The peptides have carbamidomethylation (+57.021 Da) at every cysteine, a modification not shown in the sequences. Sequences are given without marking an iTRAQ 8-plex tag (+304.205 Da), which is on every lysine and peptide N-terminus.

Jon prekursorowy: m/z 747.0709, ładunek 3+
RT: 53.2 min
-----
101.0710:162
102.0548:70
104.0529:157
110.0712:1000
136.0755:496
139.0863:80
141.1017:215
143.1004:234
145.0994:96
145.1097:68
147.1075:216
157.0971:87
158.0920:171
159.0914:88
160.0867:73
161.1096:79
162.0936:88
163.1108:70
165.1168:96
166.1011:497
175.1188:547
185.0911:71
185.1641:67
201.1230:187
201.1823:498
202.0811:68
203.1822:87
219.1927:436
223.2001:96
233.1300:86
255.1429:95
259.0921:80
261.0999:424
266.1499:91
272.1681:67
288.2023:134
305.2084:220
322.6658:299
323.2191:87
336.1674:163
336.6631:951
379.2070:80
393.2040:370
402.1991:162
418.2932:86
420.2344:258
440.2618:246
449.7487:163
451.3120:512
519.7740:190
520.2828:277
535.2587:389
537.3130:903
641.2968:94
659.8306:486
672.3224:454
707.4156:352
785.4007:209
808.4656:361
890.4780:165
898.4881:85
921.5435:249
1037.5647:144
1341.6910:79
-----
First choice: DN(deam)HLLGTFDLTGIPPAPR, probability 0.99
Formula: C94[13C]7H159N26[15N]O30
Calculated monoisotopic mass: 2238.1951 Da
Share of listed intensity explained: 54%
Bonds covered: 12 of 17
Precursor neutral mass: 2238.191 Da
Order taken from the database: G6-D9, G12-I13, P15-A16
Assignments:
-----
101.0710:162 [unassigned]
102.0548:70 [unassigned]
104.0529:157 [unassigned]
110.0712:1000 [immonium H]
136.0755:496 [unassigned]
139.0863:80 [unassigned]
141.1017:215 [unassigned]
143.1004:234 [unassigned]
145.0994:96 [unassigned]
145.1097:68 [unassigned]
147.1075:216 [unassigned]
157.0971:87 [unassigned]
158.0920:171 [y1-17]
159.0914:88 [unassigned]
160.0867:73 [unassigned]
161.1096:79 [unassigned]
162.0936:88 [unassigned]
163.1108:70 [unassigned]
165.1168:96 [unassigned]
166.1011:497 [unassigned]
175.1188:547 [y1]
185.0911:71 [unassigned]
185.1641:67 [unassigned]
201.1230:187 [unassigned]
201.1823:498 [unassigned]
202.0811:68 [unassigned]
203.1822:87 [unassigned]
219.1927:436 [unassigned]
223.2001:96 [unassigned]
233.1300:86 [unassigned]
255.1429:95 [y2-17]
259.0921:80 [unassigned]
261.0999:424 [unassigned]
266.1499:91 [internal PPA]
272.1681:67 [y2]
288.2023:134 [unassigned]
305.2084:220 [tag ion]
322.6658:299 [unassigned]
323.2191:87 [unassigned]
336.1674:163 [unassigned]
336.6631:951 [b3^2]
379.2070:80 [unassigned]
393.2040:370 [b4^2]
402.1991:162 [unassigned]
418.2932:86 [unassigned]
420.2344:258 [b1]
440.2618:246 [y4]
449.7487:163 [b5^2]
451.3120:512 [unassigned]
519.7740:190 [b7-18^2]
520.2828:277 [y5-17]
535.2587:389 [b2]
537.3130:903 [y5]
641.2968:94 [unassigned]
659.8306:486 [b9^2]
672.3224:454 [b3]
707.4156:352 [y7]
785.4007:209 [b4]
808.4656:361 [y8]
890.4780:165 [unassigned]
898.4881:85 [b5]
921.5435:249 [y9]
1037.5647:144 [unassigned]
1341.6910:79 [y13]
-----

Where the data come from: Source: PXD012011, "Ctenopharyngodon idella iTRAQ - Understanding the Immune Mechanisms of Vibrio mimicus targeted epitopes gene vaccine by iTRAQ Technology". The sample is from Ctenopharyngodon idella. Digestion of the proteins employed trypsin. Data acquired on Q Exactive.